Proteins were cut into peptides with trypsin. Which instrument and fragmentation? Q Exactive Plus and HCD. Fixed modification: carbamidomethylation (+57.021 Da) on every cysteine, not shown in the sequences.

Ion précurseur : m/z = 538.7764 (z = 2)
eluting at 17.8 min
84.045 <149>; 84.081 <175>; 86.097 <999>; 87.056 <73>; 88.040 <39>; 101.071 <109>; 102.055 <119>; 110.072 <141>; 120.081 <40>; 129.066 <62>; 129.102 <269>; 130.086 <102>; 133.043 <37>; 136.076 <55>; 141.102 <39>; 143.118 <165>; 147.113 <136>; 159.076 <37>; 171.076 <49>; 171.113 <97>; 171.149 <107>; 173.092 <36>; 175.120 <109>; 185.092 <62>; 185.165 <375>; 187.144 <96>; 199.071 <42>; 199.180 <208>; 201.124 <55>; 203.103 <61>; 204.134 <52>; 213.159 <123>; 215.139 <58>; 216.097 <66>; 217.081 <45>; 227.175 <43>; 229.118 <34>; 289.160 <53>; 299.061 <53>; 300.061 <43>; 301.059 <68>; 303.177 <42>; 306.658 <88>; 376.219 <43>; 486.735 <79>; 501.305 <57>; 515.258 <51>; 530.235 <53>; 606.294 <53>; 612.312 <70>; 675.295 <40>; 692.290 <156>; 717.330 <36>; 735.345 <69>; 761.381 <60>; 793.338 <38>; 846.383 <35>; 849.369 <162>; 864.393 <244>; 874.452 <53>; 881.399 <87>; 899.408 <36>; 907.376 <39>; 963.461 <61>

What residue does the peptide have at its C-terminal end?
Lysine (K).

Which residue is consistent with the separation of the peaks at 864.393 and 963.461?
The spacing comes out at 99.068. That corresponds to valine (V), residue mass 99.068.

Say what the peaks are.
y1 147.113; y4 376.219; y7 735.345; y8 864.393; y9 963.461; b2 213.159; y1-H2O 129.102; y1-NH3 130.086; y2-NH3 201.124; y8-H2O 846.383; a2 185.165; Imm-E-H2O 84.045; Imm-K-NH3 84.081; Imm-L/I 86.097; Imm-E 102.055

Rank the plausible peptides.
IVEETESAAK
Estimated confidence: near certain

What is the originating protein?
Uncharacterized protein (GL50803_0015485, A8BM14, Giardia intestinalis), residues 200 to 209 (shared; other genes: 1).

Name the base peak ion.
At m/z 86.097: Imm-L/I, corresponding to the immonium ion of leucine or isoleucine.